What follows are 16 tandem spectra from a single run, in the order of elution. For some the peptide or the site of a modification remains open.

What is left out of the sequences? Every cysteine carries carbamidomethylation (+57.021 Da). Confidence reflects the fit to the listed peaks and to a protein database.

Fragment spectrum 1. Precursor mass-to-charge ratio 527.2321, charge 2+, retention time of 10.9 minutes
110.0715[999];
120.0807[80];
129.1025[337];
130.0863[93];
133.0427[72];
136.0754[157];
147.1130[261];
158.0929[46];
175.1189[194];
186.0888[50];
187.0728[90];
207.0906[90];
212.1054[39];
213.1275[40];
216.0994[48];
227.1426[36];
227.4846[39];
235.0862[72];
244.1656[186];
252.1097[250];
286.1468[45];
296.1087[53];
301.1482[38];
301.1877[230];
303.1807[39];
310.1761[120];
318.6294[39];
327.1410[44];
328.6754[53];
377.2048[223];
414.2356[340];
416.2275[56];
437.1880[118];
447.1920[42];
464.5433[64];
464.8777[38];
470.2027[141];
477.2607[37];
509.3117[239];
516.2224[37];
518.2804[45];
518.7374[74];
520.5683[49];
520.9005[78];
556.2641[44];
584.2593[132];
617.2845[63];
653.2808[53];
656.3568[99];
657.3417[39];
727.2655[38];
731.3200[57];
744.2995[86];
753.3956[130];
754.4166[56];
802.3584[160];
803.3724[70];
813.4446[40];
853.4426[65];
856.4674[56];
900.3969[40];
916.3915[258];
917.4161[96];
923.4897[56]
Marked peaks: 147.1130 y1 +K, 310.1761 y2 +Y, 470.2027 y3 +C, 617.2845 y4 +F, 731.3200 y5 +N, 802.3584 y6 +A, 916.3915 y7 +N, 252.1097 b2 +HN, 437.1880 b4 +AN, 584.2593 b5 +F, 744.2995 b6 +C, 129.1025 y1-H2O, 130.0863 y1-NH3, 235.0862 b2-NH3, 727.2655 b6-NH3, 556.2641 a5, 158.0929 int. NA-CO, 186.0888 int. NA, 110.0715 imm H, 120.0807 imm F, 133.0427 imm C(cam), 136.0754 imm Y
Putative IDs: {"HNANFCYK": 0.99}
Chemical formula: C46H64N14O13S
Protein's organism: Bos taurus

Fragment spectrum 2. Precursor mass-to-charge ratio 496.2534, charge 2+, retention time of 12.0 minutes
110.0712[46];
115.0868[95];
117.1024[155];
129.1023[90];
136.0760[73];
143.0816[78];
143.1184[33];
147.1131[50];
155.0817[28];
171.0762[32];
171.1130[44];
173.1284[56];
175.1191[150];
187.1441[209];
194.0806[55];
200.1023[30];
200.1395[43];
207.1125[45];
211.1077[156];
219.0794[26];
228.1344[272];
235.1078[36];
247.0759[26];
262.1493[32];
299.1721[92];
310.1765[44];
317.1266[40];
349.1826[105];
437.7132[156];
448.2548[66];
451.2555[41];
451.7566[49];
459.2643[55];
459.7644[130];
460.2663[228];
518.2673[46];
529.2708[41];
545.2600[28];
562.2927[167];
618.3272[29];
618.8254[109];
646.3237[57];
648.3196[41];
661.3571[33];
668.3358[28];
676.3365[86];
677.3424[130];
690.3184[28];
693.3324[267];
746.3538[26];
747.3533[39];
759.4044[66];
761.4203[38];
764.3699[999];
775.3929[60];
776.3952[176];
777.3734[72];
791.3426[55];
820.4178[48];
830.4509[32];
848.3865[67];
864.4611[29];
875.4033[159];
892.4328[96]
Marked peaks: 175.1191 y1 +R, 262.1493 y2 +S, 349.1826 y3 +S, 448.2548 y4 +V, 562.2927 y5 +N, 693.3324 y6 +M, 764.3699 y7 +A, 892.4328 y8 +Q, 228.1344 b2 +VQ, 299.1721 b3 +A, 545.2600 y5-NH3, 746.3538 y7-H2O, 747.3533 y7-NH3, 875.4033 y8-NH3, 437.7132 y8-H2O++, 211.1077 b2-NH3, 200.1395 a2, 200.1023 int. QA, 317.1266 int. AMN
Putative IDs: {"VQAMNVSSR": 0.99}
Chemical formula: C39H70N14O14S
Protein's organism: Bos taurus

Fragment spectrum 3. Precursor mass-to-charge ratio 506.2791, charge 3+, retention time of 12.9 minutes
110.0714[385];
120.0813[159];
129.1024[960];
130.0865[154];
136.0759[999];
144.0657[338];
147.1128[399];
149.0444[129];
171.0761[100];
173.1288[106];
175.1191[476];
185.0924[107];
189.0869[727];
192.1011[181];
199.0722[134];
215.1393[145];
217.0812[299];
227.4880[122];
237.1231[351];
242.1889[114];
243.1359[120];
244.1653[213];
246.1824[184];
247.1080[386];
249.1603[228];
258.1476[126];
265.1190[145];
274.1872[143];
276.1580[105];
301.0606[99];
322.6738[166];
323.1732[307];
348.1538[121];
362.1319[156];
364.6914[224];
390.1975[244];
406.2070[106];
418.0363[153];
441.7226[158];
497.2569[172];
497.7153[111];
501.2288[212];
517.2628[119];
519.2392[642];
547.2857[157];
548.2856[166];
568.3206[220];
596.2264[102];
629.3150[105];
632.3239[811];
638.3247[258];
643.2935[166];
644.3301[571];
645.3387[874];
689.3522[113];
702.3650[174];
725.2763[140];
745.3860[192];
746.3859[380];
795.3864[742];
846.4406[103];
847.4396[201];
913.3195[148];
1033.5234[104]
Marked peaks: 147.1128 y1 +K, 246.1824 y2 +V, 689.3522 y6, 1033.5234 y9 +TDK, 517.2628 y9++, 638.3247 y11++ +IE, 702.3650 y12++ +K, 242.1889 b2 +LK, 129.1024 y1-H2O, 130.0865 y1-NH3, 629.3150 y11-H2O++
Putative IDs: {"LKIETDKENAEVK": 0.90}
Chemical formula: C65H113N17O24
Protein's organism: Bos taurus
Apparently also in the isolation window: DTYIENEK, 2+, precursor 506.23. Ions: 217.0812 b2, 276.1580 y2, 390.1975 y3, 519.2392 y4, 632.3239 y5, 795.3864 y6

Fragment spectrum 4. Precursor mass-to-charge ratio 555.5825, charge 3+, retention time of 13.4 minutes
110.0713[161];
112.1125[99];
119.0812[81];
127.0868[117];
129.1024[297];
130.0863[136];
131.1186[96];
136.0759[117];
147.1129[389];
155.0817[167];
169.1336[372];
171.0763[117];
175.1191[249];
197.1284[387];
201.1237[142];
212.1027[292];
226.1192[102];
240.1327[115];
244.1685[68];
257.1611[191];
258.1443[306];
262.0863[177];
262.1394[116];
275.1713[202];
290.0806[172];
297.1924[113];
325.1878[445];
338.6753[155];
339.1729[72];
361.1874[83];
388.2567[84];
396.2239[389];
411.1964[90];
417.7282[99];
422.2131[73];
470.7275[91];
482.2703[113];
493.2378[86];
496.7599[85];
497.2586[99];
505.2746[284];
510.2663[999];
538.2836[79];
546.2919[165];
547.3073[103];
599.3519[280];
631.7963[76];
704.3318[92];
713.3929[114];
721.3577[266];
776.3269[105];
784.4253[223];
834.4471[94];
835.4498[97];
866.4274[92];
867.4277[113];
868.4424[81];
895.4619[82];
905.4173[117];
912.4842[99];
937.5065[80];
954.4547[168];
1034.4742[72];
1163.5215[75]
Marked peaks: 147.1129 y1 +K, 262.1394 y2 +D, 905.4173 y8, 1034.4742 y9 +E, 1163.5215 y10 +E, 631.7963 y11++ +V, 776.3269 y13++ +CE, 129.1024 y1-H2O, 130.0863 y1-NH3
Putative IDs: {"LCEVEEGDKEDVDK": 0.90}
Chemical formula: C67H109N17O30S
Protein's organism: Bos taurus

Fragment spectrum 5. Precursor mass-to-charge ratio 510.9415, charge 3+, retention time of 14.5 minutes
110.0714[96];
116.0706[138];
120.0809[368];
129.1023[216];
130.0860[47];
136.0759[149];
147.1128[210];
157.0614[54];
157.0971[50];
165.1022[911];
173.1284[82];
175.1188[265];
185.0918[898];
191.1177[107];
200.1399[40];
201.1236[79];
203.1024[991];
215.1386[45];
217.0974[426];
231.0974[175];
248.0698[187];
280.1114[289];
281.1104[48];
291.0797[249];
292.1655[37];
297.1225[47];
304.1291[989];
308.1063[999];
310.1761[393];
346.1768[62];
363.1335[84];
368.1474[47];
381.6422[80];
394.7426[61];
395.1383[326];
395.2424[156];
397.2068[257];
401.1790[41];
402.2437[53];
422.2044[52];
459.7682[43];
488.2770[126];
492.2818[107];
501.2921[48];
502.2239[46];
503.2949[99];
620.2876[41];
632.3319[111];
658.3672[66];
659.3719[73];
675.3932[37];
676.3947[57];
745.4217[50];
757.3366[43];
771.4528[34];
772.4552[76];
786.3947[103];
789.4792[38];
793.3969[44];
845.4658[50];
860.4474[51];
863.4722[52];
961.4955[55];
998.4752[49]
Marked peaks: 175.1188 y1 +R, 503.2949 y4 +EAK, 632.3319 y5 +E, 745.4217 y6 +L, 860.4474 y7 +D, 961.4955 y8 +T, 786.3947 b8
Putative IDs: {"KGPSTVTDLEEAKR": 0.90}
Chemical formula: C64H111N19O24
Protein's organism: Bos taurus

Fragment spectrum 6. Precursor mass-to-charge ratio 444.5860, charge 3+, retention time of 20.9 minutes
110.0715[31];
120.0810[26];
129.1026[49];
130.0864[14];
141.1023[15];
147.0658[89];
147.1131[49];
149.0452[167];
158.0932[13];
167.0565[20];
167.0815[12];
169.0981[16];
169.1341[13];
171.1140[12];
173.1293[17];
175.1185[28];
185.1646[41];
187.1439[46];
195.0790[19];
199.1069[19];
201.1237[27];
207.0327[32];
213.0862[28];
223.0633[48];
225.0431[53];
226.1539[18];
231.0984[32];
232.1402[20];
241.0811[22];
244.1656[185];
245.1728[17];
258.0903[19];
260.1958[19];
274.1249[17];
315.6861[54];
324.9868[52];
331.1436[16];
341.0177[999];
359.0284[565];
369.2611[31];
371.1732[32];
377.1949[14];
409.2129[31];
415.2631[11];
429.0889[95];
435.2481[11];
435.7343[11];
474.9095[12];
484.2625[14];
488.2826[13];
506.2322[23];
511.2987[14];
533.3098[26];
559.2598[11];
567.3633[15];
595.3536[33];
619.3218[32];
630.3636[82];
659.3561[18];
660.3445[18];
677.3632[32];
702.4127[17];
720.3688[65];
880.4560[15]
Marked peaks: 147.1131 y1 +K, 511.2987 y5, 369.2611 b3 +LRV, 595.3536 b5 +PE, 129.1026 y1-H2O, 130.0864 y1-NH3, 720.3688 y7-NH3, 567.3633 a5, 110.0715 imm H
Putative IDs: {"LRVPEPEGLGHK": 0.90}
Chemical formula: C59H98N18O17
Protein's organism: Bos taurus

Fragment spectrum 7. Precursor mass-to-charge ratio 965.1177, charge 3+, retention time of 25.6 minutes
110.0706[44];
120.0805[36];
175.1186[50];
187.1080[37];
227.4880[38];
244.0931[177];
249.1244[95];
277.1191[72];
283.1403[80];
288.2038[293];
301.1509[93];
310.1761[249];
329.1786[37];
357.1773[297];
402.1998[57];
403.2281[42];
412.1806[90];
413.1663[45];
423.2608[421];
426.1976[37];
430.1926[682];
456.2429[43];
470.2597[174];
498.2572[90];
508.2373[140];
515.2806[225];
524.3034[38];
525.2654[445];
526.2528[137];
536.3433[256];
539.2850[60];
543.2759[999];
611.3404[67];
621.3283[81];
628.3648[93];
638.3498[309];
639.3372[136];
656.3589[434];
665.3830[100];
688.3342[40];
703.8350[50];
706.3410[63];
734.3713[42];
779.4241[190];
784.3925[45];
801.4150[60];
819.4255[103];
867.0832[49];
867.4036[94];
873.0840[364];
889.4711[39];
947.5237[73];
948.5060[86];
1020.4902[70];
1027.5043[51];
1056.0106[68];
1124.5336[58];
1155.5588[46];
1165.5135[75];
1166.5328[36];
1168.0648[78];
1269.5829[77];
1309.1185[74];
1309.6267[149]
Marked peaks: 175.1186 y1 +R, 288.2038 y2 +L, 403.2281 y3 +D, 1027.5043 y8, 1155.5588 y9 +Q, 703.8350 y11++ +HN, 1020.4902 y17++, 1056.0106 y18++ +A, 1124.5336 y19++ +H, 1168.0648 y20++ +S, 1309.1185 y23++ +PGQ, 873.0840 y23+++, 277.1191 b2 +FE, 249.1244 a2, 110.0706 imm H, 120.0805 imm F, 1309.6267 y23++ iso1
Putative IDs: {"FEPGQSHAGVVQYSHNQMQEHVDLR": 0.90}
Chemical formula: C124H185N39O40S
Protein's organism: Bos taurus

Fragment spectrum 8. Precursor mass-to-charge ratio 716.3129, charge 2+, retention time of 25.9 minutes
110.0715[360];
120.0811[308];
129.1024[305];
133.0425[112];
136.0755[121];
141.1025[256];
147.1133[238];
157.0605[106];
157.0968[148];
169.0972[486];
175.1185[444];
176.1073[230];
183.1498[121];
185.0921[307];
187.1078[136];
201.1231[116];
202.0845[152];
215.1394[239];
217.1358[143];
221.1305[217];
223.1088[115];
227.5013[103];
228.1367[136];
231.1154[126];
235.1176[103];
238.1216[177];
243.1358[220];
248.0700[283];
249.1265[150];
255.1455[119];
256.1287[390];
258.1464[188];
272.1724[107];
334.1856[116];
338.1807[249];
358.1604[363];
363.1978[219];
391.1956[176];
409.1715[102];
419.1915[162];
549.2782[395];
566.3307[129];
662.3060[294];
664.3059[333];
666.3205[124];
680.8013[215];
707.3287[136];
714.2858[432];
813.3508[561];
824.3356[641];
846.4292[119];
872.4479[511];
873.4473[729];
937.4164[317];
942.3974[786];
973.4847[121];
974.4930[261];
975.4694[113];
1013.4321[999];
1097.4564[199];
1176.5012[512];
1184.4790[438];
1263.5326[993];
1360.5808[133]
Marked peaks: 175.1185 y1 +R, 338.1807 y2 +Y, 714.2858 y5 +CSE, 813.3508 y6 +V, 942.3974 y7 +E, 1013.4321 y8 +A, 1176.5012 y9 +Y, 1263.5326 y10 +S, 1360.5808 y11 +P, 169.0972 b2 +AP, 256.1287 b3 +S, 419.1915 b4 +Y, 141.1025 a2, 228.1367 a3, 391.1956 a4, 133.0425 imm C(cam), 136.0755 imm Y
Putative IDs: {"APSYAEVCSEYR": 0.99}
Chemical formula: C61H90N16O22S
Protein's organism: Bos taurus
Apparently also in the isolation window: IEDVTPIPSDSTR, 2+, precursor 715.36. Ions: 243.1358 b2, 358.1604 b3, 363.1978 y3, 662.3060 y6, 872.4479 y8

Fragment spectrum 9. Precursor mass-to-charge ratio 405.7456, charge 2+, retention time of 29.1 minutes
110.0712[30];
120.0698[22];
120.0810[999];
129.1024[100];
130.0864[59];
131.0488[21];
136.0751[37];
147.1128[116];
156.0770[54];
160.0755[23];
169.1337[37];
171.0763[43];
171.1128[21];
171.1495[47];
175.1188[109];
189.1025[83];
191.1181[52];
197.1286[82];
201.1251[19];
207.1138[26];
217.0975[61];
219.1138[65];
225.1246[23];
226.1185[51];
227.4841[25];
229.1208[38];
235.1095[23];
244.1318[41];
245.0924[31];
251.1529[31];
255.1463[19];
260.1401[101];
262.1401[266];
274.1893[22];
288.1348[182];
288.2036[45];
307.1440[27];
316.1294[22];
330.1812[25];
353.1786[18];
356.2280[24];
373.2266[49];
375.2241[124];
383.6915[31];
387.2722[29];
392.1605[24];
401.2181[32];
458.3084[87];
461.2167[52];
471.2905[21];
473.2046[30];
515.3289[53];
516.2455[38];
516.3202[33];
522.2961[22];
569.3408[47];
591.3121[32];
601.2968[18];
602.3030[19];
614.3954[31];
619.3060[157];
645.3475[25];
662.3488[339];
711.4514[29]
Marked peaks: 175.1188 y1 +R, 288.2036 y2 +L, 458.3084 y4 +GL, 225.1246 b2 +(pyro)-QL, 353.1786 b3 +Q, 569.3408 y5-NH3, 207.1138 b2-H2O, 197.1286 a2
Putative IDs: {"(pyro)-QLQGLLR": 0.45, "(pyro)-QIQGLLR": 0.45}
Mass alone cannot separate the I and L versions.

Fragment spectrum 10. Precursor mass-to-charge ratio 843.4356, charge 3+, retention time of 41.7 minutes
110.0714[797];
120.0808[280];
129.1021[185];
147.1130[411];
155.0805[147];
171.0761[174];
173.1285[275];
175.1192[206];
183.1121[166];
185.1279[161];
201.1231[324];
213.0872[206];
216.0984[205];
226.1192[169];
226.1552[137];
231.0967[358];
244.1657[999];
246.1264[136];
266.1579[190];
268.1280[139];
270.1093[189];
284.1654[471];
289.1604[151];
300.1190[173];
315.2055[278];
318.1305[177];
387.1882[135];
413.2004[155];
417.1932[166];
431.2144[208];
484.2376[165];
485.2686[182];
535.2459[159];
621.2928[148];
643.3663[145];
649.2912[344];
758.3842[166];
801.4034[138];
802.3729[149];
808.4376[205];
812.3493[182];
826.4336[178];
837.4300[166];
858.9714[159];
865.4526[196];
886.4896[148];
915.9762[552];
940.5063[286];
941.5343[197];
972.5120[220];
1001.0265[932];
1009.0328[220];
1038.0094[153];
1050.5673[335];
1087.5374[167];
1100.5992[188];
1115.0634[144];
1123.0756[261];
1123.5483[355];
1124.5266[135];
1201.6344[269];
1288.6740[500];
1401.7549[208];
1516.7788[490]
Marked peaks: 147.1130 y1 +K, 808.4376 y14++, 858.9714 y15++ +T, 940.5063 y16++ +Y, 1009.0328 y17++ +H, 155.0805 b2 +GP, 270.1093 b3 +D, 649.2912 b6 +ELH, 812.3493 b7 +Y, 1038.0094 b18++, 1087.5374 b19++ +V, 1123.0756 b20++ +A, 129.1021 y1-H2O, 266.1579 y2-H2O, 621.2928 a6, 837.4300 p-H2O+++, 110.0714 imm H, 120.0808 imm F
Putative IDs: {"GPDELHYTYLDTFGRPVIVAHK": 0.90}
Chemical formula: C117H174N30O33
Protein's organism: Bos taurus
Apparently also in the isolation window: ISTEVGITNVDLSTVDKDQSIAPK, 3+, precursor 844.11. Ions: 201.1231 b2, 244.1657 y2, 431.2144 b4, 886.4896 y8, 1201.6344 y11, 1288.6740 y12, 1401.7549 y13, 1516.7788 y14

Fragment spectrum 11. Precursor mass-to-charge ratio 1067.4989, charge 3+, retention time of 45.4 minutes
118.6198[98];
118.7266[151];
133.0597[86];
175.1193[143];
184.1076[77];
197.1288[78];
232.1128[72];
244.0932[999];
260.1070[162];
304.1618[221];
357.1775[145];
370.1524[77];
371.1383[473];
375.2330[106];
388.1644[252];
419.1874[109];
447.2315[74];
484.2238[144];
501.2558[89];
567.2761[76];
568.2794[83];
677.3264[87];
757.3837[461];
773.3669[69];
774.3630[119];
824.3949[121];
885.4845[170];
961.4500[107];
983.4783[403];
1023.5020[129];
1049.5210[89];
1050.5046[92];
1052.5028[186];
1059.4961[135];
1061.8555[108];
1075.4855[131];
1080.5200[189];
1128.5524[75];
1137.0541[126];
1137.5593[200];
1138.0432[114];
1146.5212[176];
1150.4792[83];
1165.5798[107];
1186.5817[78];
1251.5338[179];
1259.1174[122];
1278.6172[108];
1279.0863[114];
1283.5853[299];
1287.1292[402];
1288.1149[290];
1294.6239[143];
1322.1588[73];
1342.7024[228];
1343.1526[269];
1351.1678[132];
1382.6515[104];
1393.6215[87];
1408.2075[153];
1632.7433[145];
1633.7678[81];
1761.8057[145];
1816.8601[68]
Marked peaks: 175.1193 y1 +R, 447.2315 y5, 677.3264 y7 +TE, 824.3949 y8 +F, 961.4500 y9 +H, 1075.4855 y10 +N, 1146.5212 y11 +A, 1283.5853 y12 +H, 1382.6515 y13 +V, 773.3669 y14++ +Y, 1632.7433 y15 +S, 1816.8601 y17 +AL, 1023.5020 y20++ +TGA, 1080.5200 y21++ +N, 1137.0541 y22++ +L, 1186.5817 y23++ +V, 1287.1292 y26++ +GGS, 1351.1678 y27++ +Q, 1128.5524 y22-NH3++, 1278.6172 y26-NH3++, 1061.8555 p-NH3+++, 1137.5593 y22++ iso1
Putative IDs: {"(pyro)-QM(ox)QLQGGSVLNTGAALSYVHANHFTEAGGSR": 0.90}
Chemical formula: C136H210N42O46S
Protein's organism: Bos taurus

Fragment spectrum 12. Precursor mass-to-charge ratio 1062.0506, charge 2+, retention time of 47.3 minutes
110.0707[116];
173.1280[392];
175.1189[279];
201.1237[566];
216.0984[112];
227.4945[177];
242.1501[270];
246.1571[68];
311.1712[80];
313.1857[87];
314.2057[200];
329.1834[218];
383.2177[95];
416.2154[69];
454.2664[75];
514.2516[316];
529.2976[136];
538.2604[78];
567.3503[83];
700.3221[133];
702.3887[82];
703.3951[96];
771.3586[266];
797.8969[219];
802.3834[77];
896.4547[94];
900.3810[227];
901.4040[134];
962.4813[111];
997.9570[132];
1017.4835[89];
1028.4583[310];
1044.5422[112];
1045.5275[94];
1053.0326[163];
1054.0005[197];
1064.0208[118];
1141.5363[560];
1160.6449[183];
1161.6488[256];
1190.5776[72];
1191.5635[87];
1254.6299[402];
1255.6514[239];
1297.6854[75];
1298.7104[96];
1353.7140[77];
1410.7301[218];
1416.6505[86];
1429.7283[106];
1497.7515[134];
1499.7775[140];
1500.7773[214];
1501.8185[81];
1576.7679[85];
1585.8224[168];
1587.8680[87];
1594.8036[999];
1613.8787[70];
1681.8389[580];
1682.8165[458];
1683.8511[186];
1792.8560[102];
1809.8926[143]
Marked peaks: 175.1189 y1 +R, 246.1571 y2 +A, 383.2177 y3 +H, 514.2516 y4 +M, 700.3221 y6 +AD, 771.3586 y7 +A, 1028.4583 y9 +QE, 1141.5363 y10 +L, 1254.6299 y11 +I, 1353.7140 y12 +V, 1410.7301 y13 +G, 1497.7515 y14 +S, 1594.8036 y15 +P, 797.8969 y15++, 1681.8389 y16 +S, 1809.8926 y17 +Q, 201.1237 b2 +TV, 314.2057 b3 +I, 529.2976 b5 +QS, 1792.8560 y17-NH3, 896.4547 y17-H2O++, 173.1280 a2, 1053.0326 p-H2O++, 216.0984 int. QS, 242.1501 int. IQ, 311.1712 int. IQS-H2O, 329.1834 int. IQS, 454.2664 int. PSGVI, 567.3503 int. PSGVIL, 110.0707 imm H
Putative IDs: {"TVIQSPSGVILQEAADMHAR": 0.99}
Chemical formula: C90H151N27O30S
Protein's organism: Bos taurus

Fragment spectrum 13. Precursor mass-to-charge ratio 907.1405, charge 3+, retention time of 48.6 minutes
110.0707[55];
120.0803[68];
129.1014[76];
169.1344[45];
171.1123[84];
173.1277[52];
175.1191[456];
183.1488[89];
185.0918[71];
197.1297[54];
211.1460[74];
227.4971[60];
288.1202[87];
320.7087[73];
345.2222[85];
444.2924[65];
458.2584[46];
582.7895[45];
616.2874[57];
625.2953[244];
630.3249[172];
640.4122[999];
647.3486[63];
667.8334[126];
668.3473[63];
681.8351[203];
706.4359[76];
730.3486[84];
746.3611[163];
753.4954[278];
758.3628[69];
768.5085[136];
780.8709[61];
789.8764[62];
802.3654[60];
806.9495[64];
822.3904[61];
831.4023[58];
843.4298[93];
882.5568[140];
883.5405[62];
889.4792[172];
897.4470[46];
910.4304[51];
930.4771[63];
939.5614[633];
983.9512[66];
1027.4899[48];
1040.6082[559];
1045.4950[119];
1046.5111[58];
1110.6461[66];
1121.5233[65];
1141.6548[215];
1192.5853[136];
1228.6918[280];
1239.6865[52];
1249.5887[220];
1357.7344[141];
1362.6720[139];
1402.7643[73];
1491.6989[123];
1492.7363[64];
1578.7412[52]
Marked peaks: 175.1191 y1 +R, 345.2222 y3 +AV, 444.2924 y4 +V, 640.4122 y6 +PV, 320.7087 y6++, 753.4954 y7 +I, 939.5614 y9 +GE, 1040.6082 y10 +T, 1141.6548 y11 +T, 1228.6918 y12 +S, 1357.7344 y13 +E, 730.3486 b6, 843.4298 b7 +L, 930.4771 b8 +S, 1045.4950 b9 +D, 1249.5887 b11 +FG, 625.2953 b11++, 1362.6720 b12 +L, 681.8351 b12++, 1491.6989 b13 +E, 746.3611 b13++, 1578.7412 b14 +S, 789.8764 b14++, 983.9512 b18++, 1027.4899 b9-H2O, 616.2874 b11-H2O++, 780.8709 b14-H2O++, 831.4023 b15-H2O++, 910.4304 b17-H2O++, 169.1344 int. PV-CO, 171.1123 int. GL, 183.1488 int. IP-CO, 197.1297 int. PV, 211.1460 int. IP, 288.1202 int. TGE, 110.0707 imm H, 120.0803 imm F
Putative IDs: {"KTFSHELSDFGLESTTGEIPVVAVR": 0.99}
Chemical formula: C121H191N31O40
Protein's organism: Bos taurus

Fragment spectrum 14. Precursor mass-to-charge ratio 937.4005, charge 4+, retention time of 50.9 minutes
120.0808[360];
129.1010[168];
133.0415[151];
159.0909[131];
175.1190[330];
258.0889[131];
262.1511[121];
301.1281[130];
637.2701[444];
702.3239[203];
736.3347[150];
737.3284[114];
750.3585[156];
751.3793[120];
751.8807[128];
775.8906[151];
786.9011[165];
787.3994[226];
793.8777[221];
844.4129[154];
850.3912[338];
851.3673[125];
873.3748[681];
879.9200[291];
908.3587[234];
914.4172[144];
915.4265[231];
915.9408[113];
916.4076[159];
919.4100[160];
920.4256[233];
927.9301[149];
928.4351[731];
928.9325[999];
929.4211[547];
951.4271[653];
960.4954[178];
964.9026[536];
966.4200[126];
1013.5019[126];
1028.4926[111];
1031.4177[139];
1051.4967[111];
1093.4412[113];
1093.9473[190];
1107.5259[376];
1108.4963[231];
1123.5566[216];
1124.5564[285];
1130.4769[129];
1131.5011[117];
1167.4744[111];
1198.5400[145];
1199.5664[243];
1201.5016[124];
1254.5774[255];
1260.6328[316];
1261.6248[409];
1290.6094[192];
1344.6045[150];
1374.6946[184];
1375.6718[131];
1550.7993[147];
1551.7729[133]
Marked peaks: 175.1190 y1 +R, 262.1511 y2 +S, 637.2701 y5 +CQS, 736.3347 y6 +V, 850.3912 y7 +N, 951.4271 y8 +T, 1107.5259 y10 +GV, 1254.5774 y11 +F, 966.4200 y16++, 1031.4177 b9, 908.3587 b16++, 964.9026 b17++ +L, 1093.4412 b19++ +PC, 120.0808 imm F, 133.0415 imm C(cam), 1093.9473 b19++ iso1
Putative IDs: {"GPCPDGHFYLEHSASCLPCFCFGVTNVCQSSR": 0.90}
Chemical formula: C159H232N46O50S5
Protein's organism: Bos taurus

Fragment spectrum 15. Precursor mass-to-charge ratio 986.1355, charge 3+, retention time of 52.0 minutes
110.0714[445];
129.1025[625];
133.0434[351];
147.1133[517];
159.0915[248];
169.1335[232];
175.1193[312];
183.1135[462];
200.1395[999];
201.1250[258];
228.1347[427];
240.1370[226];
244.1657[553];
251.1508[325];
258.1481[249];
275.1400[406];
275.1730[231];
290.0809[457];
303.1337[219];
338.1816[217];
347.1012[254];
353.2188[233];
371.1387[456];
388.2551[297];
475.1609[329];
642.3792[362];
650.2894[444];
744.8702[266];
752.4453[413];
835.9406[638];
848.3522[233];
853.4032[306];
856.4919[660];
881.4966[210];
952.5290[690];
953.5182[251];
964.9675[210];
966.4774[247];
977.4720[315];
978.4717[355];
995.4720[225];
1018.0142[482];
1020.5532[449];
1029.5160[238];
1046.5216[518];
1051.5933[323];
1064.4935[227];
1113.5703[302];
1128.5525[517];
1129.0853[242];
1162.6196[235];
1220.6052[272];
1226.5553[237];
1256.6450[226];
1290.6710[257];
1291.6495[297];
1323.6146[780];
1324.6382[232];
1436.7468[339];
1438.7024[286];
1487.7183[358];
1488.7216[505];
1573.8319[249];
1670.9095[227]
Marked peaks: 147.1133 y1 +K, 275.1730 y2 +Q, 388.2551 y3 +L, 752.4453 y6 +HNI, 881.4966 y7 +E, 952.5290 y8 +A, 1051.5933 y9 +V, 1436.7468 y12 +EQQ, 1018.0142 y18++, 1046.5216 y19++ +G, 1220.6052 y22++ +GQY, 228.1347 b2 +QV, 129.1025 y1-H2O, 258.1481 y2-NH3, 1162.6196 y10-NH3, 1290.6710 y11-NH3, 371.1387 b3-NH3, 200.1395 a2, 347.1012 int. CEG, 475.1609 int. CEGQ, 110.0714 imm H, 133.0434 imm C(cam)
Putative IDs: {"QVCEGQYGPGMAELEQQVAEHNILQK": 0.90}
Chemical formula: C125H198N36O43S2
Protein's organism: Bos taurus

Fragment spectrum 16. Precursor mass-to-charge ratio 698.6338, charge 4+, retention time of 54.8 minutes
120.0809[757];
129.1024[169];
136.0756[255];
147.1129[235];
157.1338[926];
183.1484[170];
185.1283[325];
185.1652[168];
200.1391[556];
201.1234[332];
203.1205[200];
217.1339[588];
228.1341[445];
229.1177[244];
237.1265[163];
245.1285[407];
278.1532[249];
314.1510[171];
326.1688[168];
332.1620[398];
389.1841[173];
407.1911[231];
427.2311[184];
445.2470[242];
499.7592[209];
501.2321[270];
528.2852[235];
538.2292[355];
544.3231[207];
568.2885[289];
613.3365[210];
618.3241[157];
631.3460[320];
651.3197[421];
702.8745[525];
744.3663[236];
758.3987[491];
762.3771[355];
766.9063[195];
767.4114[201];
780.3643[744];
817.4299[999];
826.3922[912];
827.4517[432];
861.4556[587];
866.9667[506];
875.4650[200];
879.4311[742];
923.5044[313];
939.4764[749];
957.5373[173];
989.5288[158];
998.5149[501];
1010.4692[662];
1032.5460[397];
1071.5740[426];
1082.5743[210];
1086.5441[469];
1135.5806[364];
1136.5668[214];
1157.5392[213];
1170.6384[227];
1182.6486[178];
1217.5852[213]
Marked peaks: 528.2852 y5, 861.4556 y8 +GYL, 998.5149 y9 +H, 499.7592 y9++, 1135.5806 y10 +H, 568.2885 y10++, 702.8745 y13++ +GLV, 766.9063 y14++ +Q, 817.4299 y15++ +T, 866.9667 y16++ +V, 923.5044 y17++ +L, 1032.5460 y19++ +SM, 185.1283 b2 +AL, 758.3987 y14-NH3++, 157.1338 a2, 314.1510 int. PFS-H2O, 332.1620 int. PFS, 445.2470 int. LPFS, 631.3460 int. PFSLVS, 120.0809 imm F, 136.0756 imm Y, 767.4114 y14++ iso1
Putative IDs: {"ALPFSLVSMLVTQGLVHHGYLAANPR": 0.90}
Chemical formula: C128H203N35O33S
Protein's organism: Bos taurus

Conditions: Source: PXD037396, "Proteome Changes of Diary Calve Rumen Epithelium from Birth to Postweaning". The sample material stems from Bos taurus. Sample details: strain: Holstein; material: rumen epithelium. The digest was prepared with trypsin. Spectra were recorded on Q Exactive HF using HCD fragmentation.